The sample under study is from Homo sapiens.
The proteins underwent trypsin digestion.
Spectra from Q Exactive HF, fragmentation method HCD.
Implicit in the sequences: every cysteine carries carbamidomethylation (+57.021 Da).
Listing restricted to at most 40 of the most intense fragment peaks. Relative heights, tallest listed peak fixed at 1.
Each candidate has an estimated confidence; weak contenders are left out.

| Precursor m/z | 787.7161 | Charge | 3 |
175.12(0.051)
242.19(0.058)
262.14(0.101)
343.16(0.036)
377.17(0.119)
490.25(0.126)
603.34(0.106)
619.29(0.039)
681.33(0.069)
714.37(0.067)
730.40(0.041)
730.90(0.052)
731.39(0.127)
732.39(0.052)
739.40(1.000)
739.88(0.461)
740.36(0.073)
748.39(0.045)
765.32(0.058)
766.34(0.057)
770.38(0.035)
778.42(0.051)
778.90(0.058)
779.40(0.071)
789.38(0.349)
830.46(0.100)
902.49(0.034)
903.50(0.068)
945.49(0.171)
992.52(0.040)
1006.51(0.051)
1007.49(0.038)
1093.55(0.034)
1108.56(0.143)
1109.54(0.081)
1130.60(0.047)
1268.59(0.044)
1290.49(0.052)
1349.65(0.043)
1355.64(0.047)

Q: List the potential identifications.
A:
- IKPGYM[+15.9949]GTAASCYDVQIIDDK (near certain, 99%)

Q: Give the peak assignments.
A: 262.14 (y2), 343.16 (internal-DVQ), 377.17 (y3), 490.25 (y4), 603.34 (y5), 714.37 (y6-NH3), 731.39 (y6), 740.36 (y13-H2O++), 766.34 (b14++), 830.46 (y7), 945.49 (y8), 1006.51 (b10), 1093.55 (b11), 1108.56 (y9), 1268.59 (y10), 1355.64 (y11)

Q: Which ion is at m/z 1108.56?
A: The peak at m/z 1108.56 is the ion y9, which here means the last 9 residues (YDVQIIDDK), charge 1+.

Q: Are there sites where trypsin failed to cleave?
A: No.

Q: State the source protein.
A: Acyl-coenzyme A synthetase ACSM2A, mitochondrial (ACSM2A, Q08AH3), residues 378 to 398.